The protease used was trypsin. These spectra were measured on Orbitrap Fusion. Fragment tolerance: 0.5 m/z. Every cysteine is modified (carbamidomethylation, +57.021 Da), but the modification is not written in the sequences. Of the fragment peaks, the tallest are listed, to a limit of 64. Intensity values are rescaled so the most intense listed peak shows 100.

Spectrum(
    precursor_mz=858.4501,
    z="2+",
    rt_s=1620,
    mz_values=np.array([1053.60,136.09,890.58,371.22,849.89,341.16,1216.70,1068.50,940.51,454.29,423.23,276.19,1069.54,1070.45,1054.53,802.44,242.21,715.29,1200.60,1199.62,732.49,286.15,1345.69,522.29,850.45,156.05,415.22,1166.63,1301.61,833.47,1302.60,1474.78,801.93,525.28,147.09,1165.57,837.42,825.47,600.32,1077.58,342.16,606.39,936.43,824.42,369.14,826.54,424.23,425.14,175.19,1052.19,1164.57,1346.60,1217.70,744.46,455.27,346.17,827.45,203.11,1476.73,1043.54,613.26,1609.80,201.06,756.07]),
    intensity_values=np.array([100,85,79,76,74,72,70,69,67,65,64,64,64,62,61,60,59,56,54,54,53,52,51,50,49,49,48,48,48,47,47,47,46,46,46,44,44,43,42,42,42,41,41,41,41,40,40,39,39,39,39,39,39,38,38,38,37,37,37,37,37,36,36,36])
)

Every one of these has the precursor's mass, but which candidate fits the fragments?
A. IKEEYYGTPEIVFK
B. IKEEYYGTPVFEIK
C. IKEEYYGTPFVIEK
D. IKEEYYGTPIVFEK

Candidate D, IKEEYYGTPIVFEK. b and y ions matched to peaks: 12 for A, 12 for B, 13 for C and 15 for D.

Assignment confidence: 99%
Peak identities: y9 (1053.60), imm Y (136.09), y8 (890.58), b3 (371.22), y10 (1216.70), y3 (423.23), y2 (276.19), y9+i (1054.53), b2 (242.21), y6 (732.49), y11 (1345.69), y4 (522.29), y7 (833.47), y12 (1474.78), y13(2+) (801.93), y1 (147.09), y11+i (1346.60), y10+i (1217.70)